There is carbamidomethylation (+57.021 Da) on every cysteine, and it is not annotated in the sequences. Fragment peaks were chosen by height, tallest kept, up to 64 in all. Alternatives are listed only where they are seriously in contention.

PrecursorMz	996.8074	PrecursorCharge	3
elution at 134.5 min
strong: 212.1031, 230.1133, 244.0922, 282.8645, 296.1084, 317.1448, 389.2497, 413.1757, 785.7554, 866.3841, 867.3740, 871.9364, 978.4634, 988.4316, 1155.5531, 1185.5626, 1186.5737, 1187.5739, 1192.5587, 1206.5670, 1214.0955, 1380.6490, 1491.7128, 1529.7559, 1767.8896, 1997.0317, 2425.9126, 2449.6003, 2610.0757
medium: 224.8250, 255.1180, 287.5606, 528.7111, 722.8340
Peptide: TQSNMPTSLEGLTHLADVDLSCNDLTR
Probability: 90%
Not ruled out: none in contention
Modifications: only the fixed ones
Chemical formula: C122H202N36O47S2
Calculated mass: 2987.3965 Da
Intensity explained: 33%
Bond coverage: 7 of 26
Source protein: Protein flightless-1 homolog (FLII, A0A671WNF2)
Residues: 211-237
Taxon: Sparus aurata
Peaks accounted for: 389.2497 (y3+) | 978.4634 (y8+) | 1192.5587 (y10+) | 1491.7128 (y13+) | 1214.0955 (y22++) | 230.1133 (b2+) | 317.1448 (b3+) | 212.1031 (b2-H2O+) | 413.1757 (b4-H2O+)

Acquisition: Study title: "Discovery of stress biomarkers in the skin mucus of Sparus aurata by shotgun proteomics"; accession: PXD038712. Sample organism: Sparus aurata. The sample: material: skin mucus; treatment: hypoxia. The proteins were cleaved with trypsin. Source instrument: Q Exactive.